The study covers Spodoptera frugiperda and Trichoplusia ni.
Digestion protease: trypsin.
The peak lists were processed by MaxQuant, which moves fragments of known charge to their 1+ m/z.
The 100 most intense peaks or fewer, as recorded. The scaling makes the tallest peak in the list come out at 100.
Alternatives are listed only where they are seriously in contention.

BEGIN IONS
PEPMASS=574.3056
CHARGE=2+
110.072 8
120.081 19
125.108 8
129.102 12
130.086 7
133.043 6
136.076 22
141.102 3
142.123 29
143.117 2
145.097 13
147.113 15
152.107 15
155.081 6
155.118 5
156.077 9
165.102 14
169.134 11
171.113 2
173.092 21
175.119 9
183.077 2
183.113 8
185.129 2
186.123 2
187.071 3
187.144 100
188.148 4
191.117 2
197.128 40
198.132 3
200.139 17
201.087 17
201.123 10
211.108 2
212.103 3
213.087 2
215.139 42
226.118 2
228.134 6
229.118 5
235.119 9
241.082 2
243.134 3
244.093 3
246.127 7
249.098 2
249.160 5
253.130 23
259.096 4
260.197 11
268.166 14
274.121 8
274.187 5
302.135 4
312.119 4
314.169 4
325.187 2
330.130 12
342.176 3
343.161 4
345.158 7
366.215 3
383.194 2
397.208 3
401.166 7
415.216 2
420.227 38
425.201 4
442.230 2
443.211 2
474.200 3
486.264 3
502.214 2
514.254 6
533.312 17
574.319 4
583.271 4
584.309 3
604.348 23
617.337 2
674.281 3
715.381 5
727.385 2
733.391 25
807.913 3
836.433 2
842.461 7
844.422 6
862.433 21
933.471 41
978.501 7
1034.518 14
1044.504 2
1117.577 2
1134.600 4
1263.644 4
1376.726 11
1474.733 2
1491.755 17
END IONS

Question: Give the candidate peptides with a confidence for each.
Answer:
1. LTAEEALC(cam)LK | 0.99

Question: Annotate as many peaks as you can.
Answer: 147.11: y1; 260.20: y2; 420.23: y3; 533.31: y4; 604.35: y5; 733.39: y6; 862.43: y7; 933.47: y8; 1034.52: y9; 215.14: b2; 415.22: b4; 129.10: y1-H2O; 130.09: y1-NH3; 715.38: y6-H2O; 844.42: y7-H2O; 197.13: b2-H2O; 268.17: b3-H2O; 397.21: b4-H2O; 187.14: a2; 145.10: TA-CO internal; 155.08: TA-H2O internal; 173.09: TA internal; 183.08: AE-H2O internal; 185.13: AL internal; 201.09: AE internal; 246.13: LC(cam)-CO internal; 274.12: LC(cam) internal; 302.14: TAE internal; 312.12: AEE-H2O internal; 314.17: EAL internal; 330.13: AEE internal; 345.16: ALC(cam) internal; 401.17: AEEA internal; 443.21: EEAL internal; 474.20: EALC(cam) internal; 133.04: immonium C(cam); 188.15: a2+i; 198.13: b2-H2O+i

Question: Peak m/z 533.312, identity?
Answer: mz=533.312; ion=y4; description=the last 4 residues (LCLK), charge 1+